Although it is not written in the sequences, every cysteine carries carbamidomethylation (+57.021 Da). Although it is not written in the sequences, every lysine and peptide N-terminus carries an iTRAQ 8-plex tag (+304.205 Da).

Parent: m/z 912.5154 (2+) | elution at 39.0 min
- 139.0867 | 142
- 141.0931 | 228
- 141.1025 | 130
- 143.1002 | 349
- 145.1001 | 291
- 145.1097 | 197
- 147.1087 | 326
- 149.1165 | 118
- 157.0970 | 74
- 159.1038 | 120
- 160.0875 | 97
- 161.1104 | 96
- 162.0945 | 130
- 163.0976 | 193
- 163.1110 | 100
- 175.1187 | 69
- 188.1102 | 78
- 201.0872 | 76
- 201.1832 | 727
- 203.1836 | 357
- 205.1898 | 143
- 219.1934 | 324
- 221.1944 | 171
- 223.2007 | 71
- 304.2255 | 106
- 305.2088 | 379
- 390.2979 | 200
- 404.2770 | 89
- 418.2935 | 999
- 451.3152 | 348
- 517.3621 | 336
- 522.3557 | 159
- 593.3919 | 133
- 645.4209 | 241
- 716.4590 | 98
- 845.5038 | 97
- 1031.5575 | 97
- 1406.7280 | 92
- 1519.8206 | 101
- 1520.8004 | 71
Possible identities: {"IVQAEGEAEAAK": "99%"}
Formula: C65[13C]14H134N20[15N]2O26
Calculated mass: 1823.0250 Da
Share of listed intensity explained: 39%
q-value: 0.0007
Taxon: Homo sapiens
Observed mass: 1823.016 Da
Order taken from the database: G6-E7, A8-E9
Peaks accounted for: 418.2935 is b1, 305.2088 is intact tag, 451.3152 is y1, 517.3621 is b2, 645.4209 is b3, 390.2979 is a1, 522.3557 is y2, 593.3919 is y3, 716.4590 is b4, 1031.5575 is b7, 845.5038 is b5, 1406.7280 is y11

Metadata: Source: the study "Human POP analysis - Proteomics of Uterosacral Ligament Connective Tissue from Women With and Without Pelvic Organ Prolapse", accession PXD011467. Biological source: Homo sapiens. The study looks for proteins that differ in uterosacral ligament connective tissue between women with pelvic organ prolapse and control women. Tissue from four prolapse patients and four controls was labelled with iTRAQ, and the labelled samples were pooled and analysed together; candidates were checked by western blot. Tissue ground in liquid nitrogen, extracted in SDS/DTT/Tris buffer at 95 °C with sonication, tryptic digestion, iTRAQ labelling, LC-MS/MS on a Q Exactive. Experimental condition: material: uterosacral ligament connective tissue. Protease for the digest: trypsin. For these measurements the instrument was Q Exactive.